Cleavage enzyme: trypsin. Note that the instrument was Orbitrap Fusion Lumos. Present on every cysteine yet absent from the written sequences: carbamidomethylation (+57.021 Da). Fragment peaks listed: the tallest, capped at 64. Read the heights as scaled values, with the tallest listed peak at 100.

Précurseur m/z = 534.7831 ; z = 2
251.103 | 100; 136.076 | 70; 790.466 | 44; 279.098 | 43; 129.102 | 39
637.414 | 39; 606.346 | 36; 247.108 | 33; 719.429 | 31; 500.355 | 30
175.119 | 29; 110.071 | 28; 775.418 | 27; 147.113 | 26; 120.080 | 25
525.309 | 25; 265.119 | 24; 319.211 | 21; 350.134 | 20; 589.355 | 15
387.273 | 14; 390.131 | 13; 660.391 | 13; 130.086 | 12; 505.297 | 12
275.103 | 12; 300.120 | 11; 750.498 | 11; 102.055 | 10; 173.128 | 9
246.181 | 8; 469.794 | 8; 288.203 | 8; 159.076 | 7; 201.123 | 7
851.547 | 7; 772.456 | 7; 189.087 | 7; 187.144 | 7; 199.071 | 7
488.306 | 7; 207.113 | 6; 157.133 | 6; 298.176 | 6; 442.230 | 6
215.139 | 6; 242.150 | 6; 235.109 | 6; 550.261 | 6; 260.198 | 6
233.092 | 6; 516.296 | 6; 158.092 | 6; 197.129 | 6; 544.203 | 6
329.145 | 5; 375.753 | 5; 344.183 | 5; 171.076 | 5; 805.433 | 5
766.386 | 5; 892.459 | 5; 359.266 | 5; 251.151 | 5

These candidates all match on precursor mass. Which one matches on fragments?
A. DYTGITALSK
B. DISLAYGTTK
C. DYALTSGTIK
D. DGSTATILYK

DYALTSGTIK, choice C.

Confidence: 0.99
Fragment assignments: 251.103 a2+, 136.076 imm. Y, 790.466 y8+, 279.098 b2+, 129.102 y1-H2O+, 606.346 y6+, 719.429 y7+, 147.113 y1+, 350.134 b3+, 130.086 y1-NH3+, 505.297 y5+, 772.456 y8-H2O+, 260.198 y2+